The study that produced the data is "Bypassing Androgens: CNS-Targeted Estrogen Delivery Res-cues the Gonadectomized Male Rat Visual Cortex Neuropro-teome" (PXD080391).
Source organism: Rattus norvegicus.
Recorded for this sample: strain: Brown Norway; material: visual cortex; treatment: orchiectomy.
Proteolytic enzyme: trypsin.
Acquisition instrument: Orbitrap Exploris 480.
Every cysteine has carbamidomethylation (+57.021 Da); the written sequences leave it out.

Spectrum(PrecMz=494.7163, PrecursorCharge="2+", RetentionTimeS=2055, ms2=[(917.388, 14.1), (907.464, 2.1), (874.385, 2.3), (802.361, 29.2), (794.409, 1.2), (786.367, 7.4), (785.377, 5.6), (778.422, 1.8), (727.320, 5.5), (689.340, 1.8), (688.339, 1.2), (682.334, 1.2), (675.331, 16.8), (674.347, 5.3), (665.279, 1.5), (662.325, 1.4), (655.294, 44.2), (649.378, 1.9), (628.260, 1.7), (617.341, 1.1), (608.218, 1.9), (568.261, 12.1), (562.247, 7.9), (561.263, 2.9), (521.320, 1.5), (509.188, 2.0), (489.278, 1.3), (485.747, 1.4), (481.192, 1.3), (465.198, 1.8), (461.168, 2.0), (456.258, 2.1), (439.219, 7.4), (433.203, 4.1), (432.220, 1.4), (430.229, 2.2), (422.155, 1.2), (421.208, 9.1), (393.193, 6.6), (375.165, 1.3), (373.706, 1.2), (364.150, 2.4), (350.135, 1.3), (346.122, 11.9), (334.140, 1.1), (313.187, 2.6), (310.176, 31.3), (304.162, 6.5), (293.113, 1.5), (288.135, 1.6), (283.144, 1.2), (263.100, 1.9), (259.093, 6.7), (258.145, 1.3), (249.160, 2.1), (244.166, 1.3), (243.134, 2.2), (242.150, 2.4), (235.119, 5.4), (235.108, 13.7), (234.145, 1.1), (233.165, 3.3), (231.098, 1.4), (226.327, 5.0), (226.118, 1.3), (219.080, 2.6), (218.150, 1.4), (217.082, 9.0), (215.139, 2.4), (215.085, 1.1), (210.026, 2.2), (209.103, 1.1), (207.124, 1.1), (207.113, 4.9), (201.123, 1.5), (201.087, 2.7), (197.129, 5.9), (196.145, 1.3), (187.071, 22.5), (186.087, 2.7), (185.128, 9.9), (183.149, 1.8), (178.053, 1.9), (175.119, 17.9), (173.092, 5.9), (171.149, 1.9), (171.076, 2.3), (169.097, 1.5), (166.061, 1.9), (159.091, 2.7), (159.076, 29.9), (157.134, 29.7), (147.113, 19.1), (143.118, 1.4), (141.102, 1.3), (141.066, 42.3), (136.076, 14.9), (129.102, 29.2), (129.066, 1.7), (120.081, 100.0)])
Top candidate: ADFSEEYK
Match probability: 0.99
Molecular formula: C44H61N9O17; Calculated mass: 987.4185 Da; Bonds covered: 7 of 7; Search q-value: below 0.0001; Taxon: Rattus norvegicus; Residues the ladder does not order: none
Matched peaks: 147.11 (y1), 310.18 (y2), 439.22 (y3), 568.26 (y4), 655.29 (y5), 802.36 (y6), 917.39 (y7), 187.07 (b2), 334.14 (b3), 129.10 (y1-H2O), 421.21 (y3-H2O), 159.08 (a2), 207.11 (int(FS-CO)), 217.08 (int(SE)), 231.10 (int(EE-CO)), 235.11 (int(FS)), 259.09 (int(EE)), 293.11 (int(EY)), 346.12 (int(SEE)), 350.14 (int(DFS)), 364.15 (int(FSE)), 422.16 (int(EEY)), 509.19 (int(SEEY)), 120.08 (imm. F), 136.08 (imm. Y)